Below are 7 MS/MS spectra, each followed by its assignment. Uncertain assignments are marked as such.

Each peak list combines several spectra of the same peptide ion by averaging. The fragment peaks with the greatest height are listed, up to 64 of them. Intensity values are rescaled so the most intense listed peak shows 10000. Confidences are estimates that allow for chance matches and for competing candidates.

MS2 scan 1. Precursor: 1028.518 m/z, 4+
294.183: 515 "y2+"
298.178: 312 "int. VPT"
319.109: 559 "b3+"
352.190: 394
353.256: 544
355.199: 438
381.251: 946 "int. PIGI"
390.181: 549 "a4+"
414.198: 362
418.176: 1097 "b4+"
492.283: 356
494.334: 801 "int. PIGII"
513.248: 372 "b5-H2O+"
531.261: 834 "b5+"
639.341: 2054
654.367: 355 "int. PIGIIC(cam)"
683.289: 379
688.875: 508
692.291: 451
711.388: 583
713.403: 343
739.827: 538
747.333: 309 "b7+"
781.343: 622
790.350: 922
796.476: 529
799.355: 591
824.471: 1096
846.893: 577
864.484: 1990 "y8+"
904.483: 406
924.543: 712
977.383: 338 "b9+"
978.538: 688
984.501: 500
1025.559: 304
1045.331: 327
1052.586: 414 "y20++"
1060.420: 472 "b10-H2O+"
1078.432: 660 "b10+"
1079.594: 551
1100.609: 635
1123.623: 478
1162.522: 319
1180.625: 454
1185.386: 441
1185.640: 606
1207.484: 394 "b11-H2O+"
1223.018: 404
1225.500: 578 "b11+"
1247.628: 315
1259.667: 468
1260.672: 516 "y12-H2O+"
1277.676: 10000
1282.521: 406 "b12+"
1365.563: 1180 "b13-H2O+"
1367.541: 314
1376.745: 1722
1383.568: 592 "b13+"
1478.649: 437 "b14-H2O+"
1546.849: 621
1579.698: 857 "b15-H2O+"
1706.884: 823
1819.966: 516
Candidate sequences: {"TC(cam)GVLSEDDTFGTITIAEPIGIIC(cam)GIVPTTN(deam)PTSTAIFK": "fairly confident, 90%"}
Modified residues: carbamidomethylation on C2, carbamidomethylation on C24 and deamidation on N31; Taxon: Escherichia coli

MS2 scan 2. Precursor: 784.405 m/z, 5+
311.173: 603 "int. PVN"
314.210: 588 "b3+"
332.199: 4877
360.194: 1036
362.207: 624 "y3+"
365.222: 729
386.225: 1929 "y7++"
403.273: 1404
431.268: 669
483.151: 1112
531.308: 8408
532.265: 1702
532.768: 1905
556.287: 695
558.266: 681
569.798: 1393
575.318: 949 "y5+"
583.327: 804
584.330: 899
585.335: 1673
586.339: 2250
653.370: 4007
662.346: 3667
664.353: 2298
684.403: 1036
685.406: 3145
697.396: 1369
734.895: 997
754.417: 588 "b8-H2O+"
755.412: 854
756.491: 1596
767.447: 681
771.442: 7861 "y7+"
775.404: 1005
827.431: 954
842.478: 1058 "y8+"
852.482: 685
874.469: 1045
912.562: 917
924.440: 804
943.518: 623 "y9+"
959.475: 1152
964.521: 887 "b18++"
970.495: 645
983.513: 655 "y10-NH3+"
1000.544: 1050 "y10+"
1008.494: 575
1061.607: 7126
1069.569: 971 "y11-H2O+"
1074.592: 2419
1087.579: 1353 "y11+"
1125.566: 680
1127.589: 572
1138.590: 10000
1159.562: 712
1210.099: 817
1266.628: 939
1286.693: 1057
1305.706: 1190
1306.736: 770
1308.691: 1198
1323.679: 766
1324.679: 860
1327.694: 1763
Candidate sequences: {"TVLTNSGVLYITDDGKHIIQGPMYDVSGTAPVNVTNK": "fairly confident, 90%"}
Modified residues: none; Taxon: Escherichia coli

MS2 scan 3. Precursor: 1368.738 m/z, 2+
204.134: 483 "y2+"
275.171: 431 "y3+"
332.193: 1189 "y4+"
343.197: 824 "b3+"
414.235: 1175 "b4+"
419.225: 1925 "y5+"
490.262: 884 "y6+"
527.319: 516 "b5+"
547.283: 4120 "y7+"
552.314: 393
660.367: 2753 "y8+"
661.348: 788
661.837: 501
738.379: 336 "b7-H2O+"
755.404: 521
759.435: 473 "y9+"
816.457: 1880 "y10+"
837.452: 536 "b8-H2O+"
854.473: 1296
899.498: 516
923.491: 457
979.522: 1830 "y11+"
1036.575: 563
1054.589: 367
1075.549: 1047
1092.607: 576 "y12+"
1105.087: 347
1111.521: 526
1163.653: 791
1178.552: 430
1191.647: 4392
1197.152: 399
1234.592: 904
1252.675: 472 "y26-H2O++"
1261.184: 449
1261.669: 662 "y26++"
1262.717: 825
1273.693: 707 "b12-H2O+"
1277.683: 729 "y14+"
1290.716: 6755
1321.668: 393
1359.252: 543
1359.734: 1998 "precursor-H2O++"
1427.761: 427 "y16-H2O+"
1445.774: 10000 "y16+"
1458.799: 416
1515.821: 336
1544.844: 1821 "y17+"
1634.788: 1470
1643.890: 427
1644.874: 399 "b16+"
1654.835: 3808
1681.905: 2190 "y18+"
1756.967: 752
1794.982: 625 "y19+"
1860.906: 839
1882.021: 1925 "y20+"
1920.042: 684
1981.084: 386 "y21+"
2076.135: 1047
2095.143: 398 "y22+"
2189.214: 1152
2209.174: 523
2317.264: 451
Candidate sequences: {"TIQALN(deam)NVSLHVPAGQIYGVIGASGAGK": "tentative, 55%", "TIQALNN(deam)VSLHVPAGQIYGVIGASGAGK": "tentative, 40%"}
The fragments leave the site open.
Taxon: Escherichia coli

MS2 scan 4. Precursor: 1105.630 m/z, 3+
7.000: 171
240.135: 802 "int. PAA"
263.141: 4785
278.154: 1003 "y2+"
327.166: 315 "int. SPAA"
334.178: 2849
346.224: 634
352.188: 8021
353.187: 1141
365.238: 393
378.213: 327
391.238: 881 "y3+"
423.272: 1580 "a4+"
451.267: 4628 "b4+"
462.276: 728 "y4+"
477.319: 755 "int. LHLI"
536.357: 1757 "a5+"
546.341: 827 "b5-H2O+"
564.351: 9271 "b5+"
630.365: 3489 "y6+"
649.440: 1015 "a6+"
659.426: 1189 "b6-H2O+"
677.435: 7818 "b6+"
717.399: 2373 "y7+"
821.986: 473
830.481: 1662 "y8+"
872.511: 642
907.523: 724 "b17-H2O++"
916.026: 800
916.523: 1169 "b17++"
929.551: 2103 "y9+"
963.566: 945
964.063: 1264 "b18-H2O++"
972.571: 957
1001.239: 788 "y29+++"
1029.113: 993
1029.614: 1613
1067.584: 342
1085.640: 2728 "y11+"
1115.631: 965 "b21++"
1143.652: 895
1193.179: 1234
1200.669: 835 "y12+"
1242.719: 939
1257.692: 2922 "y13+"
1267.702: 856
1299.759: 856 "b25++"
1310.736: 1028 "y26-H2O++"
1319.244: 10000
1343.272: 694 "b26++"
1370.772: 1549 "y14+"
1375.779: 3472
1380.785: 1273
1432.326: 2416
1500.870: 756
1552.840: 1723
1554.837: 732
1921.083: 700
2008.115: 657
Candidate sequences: {"TVLHLIPSGILREN(deam)VTSIIGN(deam)GVVLSPAALMK": "fairly confident, 90%"}
Modified residues: deamidation on N14 and deamidation on N21; Taxon: Escherichia coli

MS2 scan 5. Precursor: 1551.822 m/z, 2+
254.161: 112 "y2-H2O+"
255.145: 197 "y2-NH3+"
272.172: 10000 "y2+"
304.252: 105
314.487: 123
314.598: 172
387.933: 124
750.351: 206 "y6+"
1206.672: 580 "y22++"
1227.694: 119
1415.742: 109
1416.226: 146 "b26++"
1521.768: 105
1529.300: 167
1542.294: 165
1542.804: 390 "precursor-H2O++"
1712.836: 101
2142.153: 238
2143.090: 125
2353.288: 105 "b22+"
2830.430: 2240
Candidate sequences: {"TVIN(deam)FDNAIIAAGSRPIQLPFIPHEDPR": "tentative, 55%", "TVINFDN(deam)AIIAAGSRPIQLPFIPHEDPR": "doubtful, 5%"}
The fragments leave the site open.

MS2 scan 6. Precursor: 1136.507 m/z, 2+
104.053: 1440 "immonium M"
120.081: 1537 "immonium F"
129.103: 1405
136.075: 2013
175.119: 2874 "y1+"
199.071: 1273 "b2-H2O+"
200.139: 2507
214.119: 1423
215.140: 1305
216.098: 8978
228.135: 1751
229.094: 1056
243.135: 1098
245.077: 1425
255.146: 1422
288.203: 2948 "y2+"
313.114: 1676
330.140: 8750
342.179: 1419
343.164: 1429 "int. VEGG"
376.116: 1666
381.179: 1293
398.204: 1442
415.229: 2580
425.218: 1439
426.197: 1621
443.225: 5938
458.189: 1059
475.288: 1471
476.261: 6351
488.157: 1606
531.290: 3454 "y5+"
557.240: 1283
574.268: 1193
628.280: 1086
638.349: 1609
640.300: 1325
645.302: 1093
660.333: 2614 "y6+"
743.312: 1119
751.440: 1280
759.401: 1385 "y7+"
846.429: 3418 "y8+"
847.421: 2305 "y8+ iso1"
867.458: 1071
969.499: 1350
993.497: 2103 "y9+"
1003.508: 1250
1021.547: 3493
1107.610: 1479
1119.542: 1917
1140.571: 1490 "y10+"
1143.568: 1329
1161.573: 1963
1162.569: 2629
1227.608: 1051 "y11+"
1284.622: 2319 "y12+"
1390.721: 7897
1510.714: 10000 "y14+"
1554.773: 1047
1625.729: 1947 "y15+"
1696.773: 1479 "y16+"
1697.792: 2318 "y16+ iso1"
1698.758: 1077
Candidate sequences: {"TN(deam)N(deam)LMADPEGSFFSVEGGEIR": "confident, 99%"}
Modified residues: deamidation on N2 and deamidation on N3; Taxon: Escherichia coli

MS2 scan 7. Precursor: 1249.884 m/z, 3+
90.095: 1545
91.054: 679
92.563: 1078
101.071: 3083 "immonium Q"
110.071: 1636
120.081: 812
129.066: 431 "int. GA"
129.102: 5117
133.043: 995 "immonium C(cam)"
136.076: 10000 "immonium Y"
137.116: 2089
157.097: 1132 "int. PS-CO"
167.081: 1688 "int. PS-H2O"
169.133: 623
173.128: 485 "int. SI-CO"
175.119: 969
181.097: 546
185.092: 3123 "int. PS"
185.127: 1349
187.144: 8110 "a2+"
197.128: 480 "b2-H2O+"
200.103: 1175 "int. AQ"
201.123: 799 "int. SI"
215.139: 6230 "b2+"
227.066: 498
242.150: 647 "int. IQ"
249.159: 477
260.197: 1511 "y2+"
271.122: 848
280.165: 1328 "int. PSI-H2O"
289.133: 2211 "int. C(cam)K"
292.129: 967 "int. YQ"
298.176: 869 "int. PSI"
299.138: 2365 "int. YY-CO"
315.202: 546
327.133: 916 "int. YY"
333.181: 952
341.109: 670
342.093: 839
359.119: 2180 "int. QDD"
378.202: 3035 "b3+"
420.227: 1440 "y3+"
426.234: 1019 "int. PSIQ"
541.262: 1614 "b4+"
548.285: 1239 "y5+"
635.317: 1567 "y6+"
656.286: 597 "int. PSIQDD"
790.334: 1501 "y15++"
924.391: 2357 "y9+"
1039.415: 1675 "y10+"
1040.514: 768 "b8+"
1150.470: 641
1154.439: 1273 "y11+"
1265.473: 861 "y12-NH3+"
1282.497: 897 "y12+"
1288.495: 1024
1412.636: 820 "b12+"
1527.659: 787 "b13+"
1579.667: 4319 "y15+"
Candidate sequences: {"TLYYQNTRDGAEDAQDDLVPSIQDDGCESGAC(cam)KI": "fairly confident, 90%"}
Modified residues: carbamidomethylation on C32; Taxon: Escherichia coli

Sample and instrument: Taxon: Escherichia coli. Fragmented using HCD.